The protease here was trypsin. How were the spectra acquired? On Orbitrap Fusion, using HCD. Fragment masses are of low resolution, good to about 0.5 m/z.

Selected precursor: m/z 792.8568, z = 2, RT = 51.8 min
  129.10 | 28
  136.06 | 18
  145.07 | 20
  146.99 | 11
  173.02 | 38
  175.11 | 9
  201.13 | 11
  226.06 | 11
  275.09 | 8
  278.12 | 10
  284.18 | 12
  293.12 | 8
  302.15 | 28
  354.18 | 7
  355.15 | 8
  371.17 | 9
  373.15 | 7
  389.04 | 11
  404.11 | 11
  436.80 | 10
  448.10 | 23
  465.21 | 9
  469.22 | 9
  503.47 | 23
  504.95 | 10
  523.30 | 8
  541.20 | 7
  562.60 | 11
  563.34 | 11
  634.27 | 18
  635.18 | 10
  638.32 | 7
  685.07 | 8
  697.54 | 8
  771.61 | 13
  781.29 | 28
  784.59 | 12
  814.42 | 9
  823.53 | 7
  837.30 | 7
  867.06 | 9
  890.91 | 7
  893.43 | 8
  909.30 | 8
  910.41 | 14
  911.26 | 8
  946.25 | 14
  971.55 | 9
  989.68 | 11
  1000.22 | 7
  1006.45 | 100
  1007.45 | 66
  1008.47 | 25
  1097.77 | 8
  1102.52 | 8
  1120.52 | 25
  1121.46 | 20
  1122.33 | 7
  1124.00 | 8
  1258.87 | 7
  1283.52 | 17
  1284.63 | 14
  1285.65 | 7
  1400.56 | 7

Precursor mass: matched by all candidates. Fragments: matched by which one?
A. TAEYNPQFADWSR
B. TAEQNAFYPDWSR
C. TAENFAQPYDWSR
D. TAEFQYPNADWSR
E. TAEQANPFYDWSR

Select A (TAEYNPQFADWSR). Tally of matched b and y ions: 13 for A, 7 for B, 8 for C, 10 for D and 7 for E.

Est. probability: 0.99
Fragment annotation: 136.06 = imm. Y, 145.07 = a2, 173.02 = b2, 175.11 = y1, 284.18 = b3-H2O, 302.15 = b3, 448.10 = y3, 465.21 = b4, 563.34 = y4, 634.27 = y5, 635.18 = y5+i, 781.29 = y6, 909.30 = y7, 1006.45 = y8, 1007.45 = y8+i, 1102.52 = y9-H2O, 1120.52 = y9, 1121.46 = y9+i, 1283.52 = y10, 1284.63 = y10+i